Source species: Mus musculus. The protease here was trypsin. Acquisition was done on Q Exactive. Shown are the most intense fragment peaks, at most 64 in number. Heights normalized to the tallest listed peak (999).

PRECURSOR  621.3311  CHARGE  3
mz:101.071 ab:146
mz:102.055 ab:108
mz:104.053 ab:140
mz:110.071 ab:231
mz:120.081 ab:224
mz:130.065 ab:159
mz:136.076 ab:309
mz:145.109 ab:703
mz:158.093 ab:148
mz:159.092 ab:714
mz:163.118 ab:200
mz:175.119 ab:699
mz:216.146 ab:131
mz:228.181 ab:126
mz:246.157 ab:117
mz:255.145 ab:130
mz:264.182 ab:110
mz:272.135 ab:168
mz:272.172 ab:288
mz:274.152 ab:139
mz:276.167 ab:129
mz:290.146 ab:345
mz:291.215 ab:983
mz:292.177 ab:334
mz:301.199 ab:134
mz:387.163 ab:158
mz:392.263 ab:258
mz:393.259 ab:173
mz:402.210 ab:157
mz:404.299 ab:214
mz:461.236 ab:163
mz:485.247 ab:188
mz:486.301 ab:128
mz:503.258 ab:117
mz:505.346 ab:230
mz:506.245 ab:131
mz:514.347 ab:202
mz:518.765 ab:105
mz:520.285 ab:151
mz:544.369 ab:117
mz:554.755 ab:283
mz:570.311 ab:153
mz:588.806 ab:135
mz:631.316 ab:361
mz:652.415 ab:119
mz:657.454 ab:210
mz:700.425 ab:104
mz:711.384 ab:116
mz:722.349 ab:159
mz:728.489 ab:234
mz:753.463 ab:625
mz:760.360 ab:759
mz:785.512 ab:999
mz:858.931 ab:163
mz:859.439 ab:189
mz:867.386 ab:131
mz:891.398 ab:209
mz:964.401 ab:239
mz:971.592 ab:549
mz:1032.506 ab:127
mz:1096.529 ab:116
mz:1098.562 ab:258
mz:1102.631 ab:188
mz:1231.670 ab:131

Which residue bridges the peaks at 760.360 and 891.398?
The gap comes to 131.038. The residue that fits is methionine (M), residue mass 131.040.

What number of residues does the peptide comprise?
It has 13 residues.

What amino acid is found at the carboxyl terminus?
R, arginine.

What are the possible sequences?
[iTRAQ4plex]-EQTQEMWGALK[iTRAQ4plex]PR
Match confidence: 99%

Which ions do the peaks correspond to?
101.071: immonium Q, 102.055: immonium E, 104.053: immonium M, 145.109: intact tag, 158.093: y1-NH3, 159.092: immonium W, 175.119: y1, 246.157: a1, 255.145: y2-NH3, 272.172: y2, 274.152: b1, 393.259: y6^2, 402.210: b2, 485.247: b3-H2O, 486.301: y7^2, 503.258: b3, 514.347: GALK[iTRAQ4plex] internal, 544.369: y3, 631.316: b4, 657.454: y4, 728.489: y5, 760.360: b5, 785.512: y6, 891.398: b6, 971.592: y7, 1102.631: y8, 1231.670: y9

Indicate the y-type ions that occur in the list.
y1, y2, y3, y4, y5, y6, y7, y8 and y9.

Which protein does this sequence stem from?
Di-N-acetylchitobiase (Ctbs, Q8R242), residues 353 to 365.

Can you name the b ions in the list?
b1, b2, b3, b4, b5 and b6.

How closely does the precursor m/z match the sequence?
Calc. m/z 621.3326, error -2.4 ppm.